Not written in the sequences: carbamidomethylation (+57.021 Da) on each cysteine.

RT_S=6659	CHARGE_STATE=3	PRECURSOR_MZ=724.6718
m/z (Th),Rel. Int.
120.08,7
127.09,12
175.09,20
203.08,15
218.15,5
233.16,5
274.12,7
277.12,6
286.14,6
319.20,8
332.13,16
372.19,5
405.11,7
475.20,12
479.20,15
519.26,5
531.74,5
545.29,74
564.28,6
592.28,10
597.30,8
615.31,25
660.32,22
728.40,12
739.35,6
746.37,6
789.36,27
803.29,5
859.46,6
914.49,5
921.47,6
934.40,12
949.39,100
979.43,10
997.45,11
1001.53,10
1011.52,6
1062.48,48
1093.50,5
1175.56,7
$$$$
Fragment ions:
- 120.08: Imm-F
- 175.09: a(2)
- 203.08: b(2)
- 218.15: y(2)
- 274.12: internal IC
- 277.12: internal EF
- 319.20: y(3)
- 332.13: b(3)
- 372.19: internal GNSL
- 405.11: internal CED
- 475.20: y(8)++
- 479.20: b(4)
- 531.74: y(9)++
- 545.29: y(5)
- 564.28: a(5)
- 592.28: b(5)
- 660.32: y(6)
- 739.35: b(6)
- 789.36: y(7)
- 949.39: y(8)
- 979.43: b(9)-H2O
- 997.45: b(9)
- 1062.48: y(9)
- 1093.50: b(10)-NH3
- 1175.56: y(10)
Candidate peptides:
1. AMEFIFGNSLICEDPETAK: 99%
Modified residues: only the fixed ones | Calculated mass: 2170.9915 Da | Precursor mass error: +1.0 ppm | Cleavages seen: 13 of 18 | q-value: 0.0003 | Species: Saccharomyces cerevisiae

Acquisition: The sample analysed here came from Saccharomyces cerevisiae. Conditions of this sample: material: recombinant full-length Sgo1 with condensin holo-complex; treatment: BS3 crosslinking; extract: gel band, GluC then trypsin digest. The protease used was trypsin. Instrument used: Orbitrap Fusion Lumos.